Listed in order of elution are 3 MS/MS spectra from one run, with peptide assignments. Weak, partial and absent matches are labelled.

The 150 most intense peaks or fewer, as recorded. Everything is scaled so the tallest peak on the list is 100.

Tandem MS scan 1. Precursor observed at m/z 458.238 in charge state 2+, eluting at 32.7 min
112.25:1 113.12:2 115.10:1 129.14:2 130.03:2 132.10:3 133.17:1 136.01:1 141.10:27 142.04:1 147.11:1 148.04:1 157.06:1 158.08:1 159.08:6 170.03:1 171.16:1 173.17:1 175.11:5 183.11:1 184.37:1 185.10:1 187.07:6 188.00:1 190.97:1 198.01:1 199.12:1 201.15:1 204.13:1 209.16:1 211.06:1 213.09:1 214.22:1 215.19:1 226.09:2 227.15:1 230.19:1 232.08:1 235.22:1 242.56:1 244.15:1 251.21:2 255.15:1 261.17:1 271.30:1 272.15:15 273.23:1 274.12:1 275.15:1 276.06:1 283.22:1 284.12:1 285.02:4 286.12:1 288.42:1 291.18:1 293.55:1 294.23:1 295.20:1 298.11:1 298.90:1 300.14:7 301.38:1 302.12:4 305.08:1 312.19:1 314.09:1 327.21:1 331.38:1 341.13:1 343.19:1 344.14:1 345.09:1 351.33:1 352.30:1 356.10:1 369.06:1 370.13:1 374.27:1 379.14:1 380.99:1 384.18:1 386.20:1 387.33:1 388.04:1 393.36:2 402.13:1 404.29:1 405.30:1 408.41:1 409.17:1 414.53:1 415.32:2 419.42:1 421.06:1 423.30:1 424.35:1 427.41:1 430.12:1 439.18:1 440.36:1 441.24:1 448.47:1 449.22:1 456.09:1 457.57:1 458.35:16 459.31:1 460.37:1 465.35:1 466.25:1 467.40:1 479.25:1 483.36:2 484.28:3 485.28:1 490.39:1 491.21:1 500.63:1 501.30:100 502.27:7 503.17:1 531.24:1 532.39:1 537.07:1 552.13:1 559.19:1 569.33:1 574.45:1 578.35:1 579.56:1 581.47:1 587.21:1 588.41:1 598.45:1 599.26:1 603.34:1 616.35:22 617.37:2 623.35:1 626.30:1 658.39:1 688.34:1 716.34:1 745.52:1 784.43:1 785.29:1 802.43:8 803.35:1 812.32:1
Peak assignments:
- y4+, 501.30
- y5+, 616.35
- a2+, 272.15
- y6+, 802.43
- y4+ M+1, 502.27
- b2+, 300.14
- immonium W, 159.08
- y1+, 175.11
- y4++, 251.21
- y5+ M+1, 617.37
- y6+ M+1, 803.35
Potential peptides:
1. IWDPQTR (90%)
Chemical formula: C41H62N12O12
Backbone bonds with an ion: 4 of 6
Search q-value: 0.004

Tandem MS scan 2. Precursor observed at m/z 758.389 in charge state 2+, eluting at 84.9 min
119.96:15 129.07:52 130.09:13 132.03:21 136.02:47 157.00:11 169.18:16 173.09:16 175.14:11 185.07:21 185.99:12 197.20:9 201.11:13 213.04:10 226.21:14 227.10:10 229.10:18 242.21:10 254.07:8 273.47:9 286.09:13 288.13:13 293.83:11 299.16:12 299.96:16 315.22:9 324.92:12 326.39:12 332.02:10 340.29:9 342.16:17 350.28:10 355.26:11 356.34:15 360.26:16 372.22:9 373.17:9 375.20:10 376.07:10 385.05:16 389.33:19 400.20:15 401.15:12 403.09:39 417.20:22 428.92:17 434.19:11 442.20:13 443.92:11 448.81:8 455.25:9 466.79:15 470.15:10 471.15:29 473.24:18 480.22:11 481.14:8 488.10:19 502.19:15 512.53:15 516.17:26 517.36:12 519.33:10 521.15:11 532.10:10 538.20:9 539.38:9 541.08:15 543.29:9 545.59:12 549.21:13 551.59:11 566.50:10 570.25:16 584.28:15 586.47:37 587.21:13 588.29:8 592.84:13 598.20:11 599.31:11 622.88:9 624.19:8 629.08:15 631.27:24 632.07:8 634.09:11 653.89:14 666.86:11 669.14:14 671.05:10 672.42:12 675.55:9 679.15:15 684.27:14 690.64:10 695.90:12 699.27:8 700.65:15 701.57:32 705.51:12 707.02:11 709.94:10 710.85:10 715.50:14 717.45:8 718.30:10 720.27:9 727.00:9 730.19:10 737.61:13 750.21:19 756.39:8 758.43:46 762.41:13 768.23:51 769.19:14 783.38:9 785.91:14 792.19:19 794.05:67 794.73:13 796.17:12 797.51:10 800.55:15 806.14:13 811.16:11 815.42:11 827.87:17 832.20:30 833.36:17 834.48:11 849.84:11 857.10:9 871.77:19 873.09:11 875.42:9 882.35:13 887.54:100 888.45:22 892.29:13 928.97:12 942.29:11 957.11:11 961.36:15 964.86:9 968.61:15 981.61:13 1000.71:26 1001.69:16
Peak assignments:
- y8+, 887.54
- b4+, 403.09
- y5+, 586.47
- y6+, 701.57
- b5+, 516.17
- y9+, 1000.71
- y8+ M+1, 888.45
- y4+, 473.24
- y3+, 360.26
- y9+ M+1, 1001.69
- b4-H2O+, 385.05
- b2+, 173.09
- y7+, 800.55
- b3+, 288.13
- b5+ M+1, 517.36
- b8+, 815.42
- y1+, 175.14
- a4+, 375.20
Potential peptides:
1. DGDDLLSVDLIQGR (50%)
2. DGDDLISVDLIQGR (50%)

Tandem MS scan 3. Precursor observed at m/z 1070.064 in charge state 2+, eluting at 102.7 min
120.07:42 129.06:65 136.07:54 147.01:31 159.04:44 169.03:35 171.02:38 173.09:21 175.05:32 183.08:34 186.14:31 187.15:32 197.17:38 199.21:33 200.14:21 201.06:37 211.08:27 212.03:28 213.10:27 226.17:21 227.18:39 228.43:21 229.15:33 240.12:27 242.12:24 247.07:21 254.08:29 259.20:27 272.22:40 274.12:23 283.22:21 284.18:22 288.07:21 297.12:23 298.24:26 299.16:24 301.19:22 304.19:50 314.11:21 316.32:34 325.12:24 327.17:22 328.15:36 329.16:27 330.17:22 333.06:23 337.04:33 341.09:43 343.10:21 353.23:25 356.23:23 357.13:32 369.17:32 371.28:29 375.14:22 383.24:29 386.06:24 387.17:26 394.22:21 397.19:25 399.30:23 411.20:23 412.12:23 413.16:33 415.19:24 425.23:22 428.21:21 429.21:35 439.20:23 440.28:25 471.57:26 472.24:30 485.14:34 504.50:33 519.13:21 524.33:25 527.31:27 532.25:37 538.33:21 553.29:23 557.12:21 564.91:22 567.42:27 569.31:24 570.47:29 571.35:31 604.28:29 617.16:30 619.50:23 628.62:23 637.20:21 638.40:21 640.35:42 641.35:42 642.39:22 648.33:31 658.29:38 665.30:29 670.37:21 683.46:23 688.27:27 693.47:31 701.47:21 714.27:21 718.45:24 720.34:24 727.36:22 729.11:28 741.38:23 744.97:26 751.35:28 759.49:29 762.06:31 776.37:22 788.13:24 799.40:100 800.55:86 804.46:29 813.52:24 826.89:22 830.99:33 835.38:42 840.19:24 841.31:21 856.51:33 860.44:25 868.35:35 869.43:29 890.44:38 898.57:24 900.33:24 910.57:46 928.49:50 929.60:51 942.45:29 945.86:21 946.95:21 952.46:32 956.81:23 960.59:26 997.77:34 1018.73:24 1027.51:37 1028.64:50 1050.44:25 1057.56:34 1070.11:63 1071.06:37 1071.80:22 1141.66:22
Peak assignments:
- y7+, 799.40
- y8+, 928.49
- y2+, 304.19
- a3+, 272.22
- b7+, 658.29
- y9+, 1027.51
- y4+, 532.25
- a2+, 201.06
- b9-H2O+, 868.35
- b4+, 429.21
- b2+, 229.15
- y1+, 175.05
- b2-H2O+, 211.08
- b4-H2O+, 411.20
Potential peptides:
1. IDAEAGTIDLLVEPAVLDER (98%)
Chemical formula: C93H155N23O34
Backbone bonds with an ion: 9 of 19
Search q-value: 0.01

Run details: Species listed for the study: Rhizobium sp. Leaf68 and Sphingomonas sp. Leaf257. Cell pellets lysed in urea with sonication, reduced, alkylated, trypsin digested, C18 desalted; analysed by nanoUPLC on Orbitrap Fusion Tribrid, 3% ACN/0.1% FA resolubilization. The protease used was trypsin. MS2 spectra: HCD, acquired on Orbitrap Fusion. Low-resolution MS/MS; allow 0.5 m/z on fragment masses.